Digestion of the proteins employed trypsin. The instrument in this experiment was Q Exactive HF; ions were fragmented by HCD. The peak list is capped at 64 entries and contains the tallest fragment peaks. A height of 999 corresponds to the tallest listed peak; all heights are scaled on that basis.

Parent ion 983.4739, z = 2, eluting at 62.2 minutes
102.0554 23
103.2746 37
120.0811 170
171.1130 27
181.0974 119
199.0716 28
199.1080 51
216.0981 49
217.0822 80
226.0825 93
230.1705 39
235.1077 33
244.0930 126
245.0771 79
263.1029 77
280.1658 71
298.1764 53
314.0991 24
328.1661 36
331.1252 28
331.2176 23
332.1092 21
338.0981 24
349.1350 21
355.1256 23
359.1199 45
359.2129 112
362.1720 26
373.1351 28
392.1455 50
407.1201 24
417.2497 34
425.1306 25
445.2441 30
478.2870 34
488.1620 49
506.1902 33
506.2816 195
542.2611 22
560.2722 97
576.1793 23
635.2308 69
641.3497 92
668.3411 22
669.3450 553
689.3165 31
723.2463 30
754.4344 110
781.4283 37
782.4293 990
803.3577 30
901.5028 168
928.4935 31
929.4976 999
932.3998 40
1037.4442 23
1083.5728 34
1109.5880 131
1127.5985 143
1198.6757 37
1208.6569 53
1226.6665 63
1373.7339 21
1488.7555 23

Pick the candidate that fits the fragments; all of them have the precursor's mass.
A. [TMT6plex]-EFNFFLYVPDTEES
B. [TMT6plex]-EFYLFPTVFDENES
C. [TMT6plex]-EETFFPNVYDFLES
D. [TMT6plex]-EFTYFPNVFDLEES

Result: B, [TMT6plex]-EFYLFPTVFDENES. Matched b and y ions stand at 2 for A, 11 for B, 1 for C and 2 for D.

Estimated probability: 99%
Peak assignments:
- 102.0554: imm. E
- 120.0811: imm. F
- 171.1130: internal-PT-CO
- 181.0974: internal-PT-H2O
- 199.1080: internal-PT
- 216.0981: internal-EN-CO
- 217.0822: y2-H2O
- 226.0825: internal-EN-H2O
- 230.1705: cleaved tag
- 235.1077: internal-FD-CO
- 244.0930: internal-EN
- 245.0771: internal-DE
- 263.1029: internal-FD
- 280.1658: internal-PTV-H2O
- 298.1764: internal-PTV
- 331.1252: y3-H2O
- 331.2176: a1
- 332.1092: y3-NH3
- 349.1350: y3
- 355.1256: internal-ENE-H2O
- 359.1199: internal-DEN
- 359.2129: b1
- 362.1720: internal-VFD
- 373.1351: internal-ENE
- 392.1455: internal-FDE
- 445.2441: internal-FPTV
- 478.2870: a2
- 488.1620: internal-DENE
- 506.1902: internal-FDEN
- 506.2816: b2
- 560.2722: internal-PTVFD
- 576.1793: y5-NH3
- 641.3497: a3
- 669.3450: b3
- 689.3165: internal-PTVFDE
- 723.2463: y6-NH3
- 754.4344: a4
- 782.4293: b4
- 901.5028: a5
- 929.4976: b5
- 1037.4442: y9
- 1109.5880: b7-H2O
- 1127.5985: b7
- 1198.6757: a8
- 1208.6569: b8-H2O
- 1226.6665: b8
- 1373.7339: b9
- 1488.7555: b10